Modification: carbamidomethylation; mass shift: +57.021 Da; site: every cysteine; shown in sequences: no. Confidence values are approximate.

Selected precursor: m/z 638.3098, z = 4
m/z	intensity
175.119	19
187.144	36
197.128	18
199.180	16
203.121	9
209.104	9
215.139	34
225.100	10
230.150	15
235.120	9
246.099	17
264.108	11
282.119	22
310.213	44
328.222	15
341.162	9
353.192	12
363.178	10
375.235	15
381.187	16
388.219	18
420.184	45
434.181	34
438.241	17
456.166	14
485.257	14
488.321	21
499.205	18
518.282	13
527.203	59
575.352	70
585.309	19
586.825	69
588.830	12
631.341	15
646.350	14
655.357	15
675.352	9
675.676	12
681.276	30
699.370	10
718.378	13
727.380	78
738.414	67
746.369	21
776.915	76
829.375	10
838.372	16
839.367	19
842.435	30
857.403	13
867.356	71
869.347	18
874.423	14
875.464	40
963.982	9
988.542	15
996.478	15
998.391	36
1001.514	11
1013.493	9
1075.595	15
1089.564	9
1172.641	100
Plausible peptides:
* CGTHAPGWMVGSHPSLHYSLVTR (very high, 99%)
Bond coverage: 16 of 22; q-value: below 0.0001; Precursor neutral mass: 2549.210 Da; Order not fixed by the main ion series: C1-H4, G11-S12, S15-L16, V21-T22
Peak assignments: y1 at 175.119 | HA internal at 209.104 | SH internal at 225.100 | HP internal at 235.120 | b5(2+) at 264.108 | GSH internal at 282.119 | PGW internal at 341.162 | HAPG internal at 363.178 | y3 at 375.235 | VGSH internal at 381.187 | b8(2+) at 434.181 | y7(2+) at 438.241 | b4 at 456.166 | y13(3+) at 485.257 | y4 at 488.321 | a5 at 499.205 | y14(3+) at 518.282 | b5 at 527.203 | y5 at 575.352 | y10(2+) at 586.825 | y11-18(2+) at 646.350 | y11(2+) at 655.357 | y18(3+) at 675.352 | b7 at 681.276 | y13-18(2+) at 718.378 | y13(2+) at 727.380 | y6 at 738.414 | y14(2+) at 776.915 | b16-18(2+) at 829.375 | b16(2+) at 838.372 | a8 at 839.367 | y15(2+) at 842.435 | b8 at 867.356 | y7 at 875.464 | y17(2+) at 963.982 | b9 at 998.391 | y9 at 1075.595 | y10 at 1172.641

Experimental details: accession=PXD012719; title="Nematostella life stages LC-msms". The sample was sourced from Nematostella vectensis. The digesting enzyme was trypsin. Instrument = Q Exactive; fragmentation = HCD.